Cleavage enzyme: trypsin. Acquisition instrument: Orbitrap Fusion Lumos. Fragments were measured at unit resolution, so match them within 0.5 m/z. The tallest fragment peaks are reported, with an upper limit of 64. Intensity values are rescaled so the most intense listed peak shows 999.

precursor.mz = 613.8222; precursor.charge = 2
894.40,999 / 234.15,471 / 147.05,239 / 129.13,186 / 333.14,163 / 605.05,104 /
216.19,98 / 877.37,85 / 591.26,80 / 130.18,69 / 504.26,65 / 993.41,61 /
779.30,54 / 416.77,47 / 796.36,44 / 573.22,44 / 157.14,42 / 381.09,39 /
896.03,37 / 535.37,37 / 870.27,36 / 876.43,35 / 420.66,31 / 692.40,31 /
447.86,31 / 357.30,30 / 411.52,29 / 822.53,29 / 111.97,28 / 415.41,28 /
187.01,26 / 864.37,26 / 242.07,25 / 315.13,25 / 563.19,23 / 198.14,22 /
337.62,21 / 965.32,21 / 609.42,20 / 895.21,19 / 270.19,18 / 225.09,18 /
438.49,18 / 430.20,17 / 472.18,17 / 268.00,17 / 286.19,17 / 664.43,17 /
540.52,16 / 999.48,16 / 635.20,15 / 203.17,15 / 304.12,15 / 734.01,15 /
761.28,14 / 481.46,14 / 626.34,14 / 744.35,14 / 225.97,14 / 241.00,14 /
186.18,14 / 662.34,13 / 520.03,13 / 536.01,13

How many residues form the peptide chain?
A total of 11 residues.

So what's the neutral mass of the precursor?
From (m/z − 1.00728) × 2 we get 1225.630 Da.

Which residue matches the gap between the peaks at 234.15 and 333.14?
Gap 98.99: valine (V), residue mass 99.07.

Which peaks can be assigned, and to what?
147.05 y1, 234.15 y2, 333.14 y3, 870.27 y8, 357.30 b3, 504.26 b4, 591.26 b5, 692.40 b6, 779.30 b7, 894.40 b8, 993.41 b9, 315.13 y3-18, 573.22 b5-18, 876.43 b8-18, 877.37 b8-17, 242.07 a2, 129.13 a1 or y1-18, 216.19 y2-18 or y4-17^2, 605.05 precursor-18^2, 895.21 b8 13C

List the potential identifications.
1) RISFSTSDVSK: high, 99%

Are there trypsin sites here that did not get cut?
Count: 1. Location: after R1.

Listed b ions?
b3, b4, b5, b6, b7, b8 and b9.

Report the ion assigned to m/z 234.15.
The ion y2 gives the peak at m/z 234.15; it corresponds to the last 2 residues (SK), charge 1+.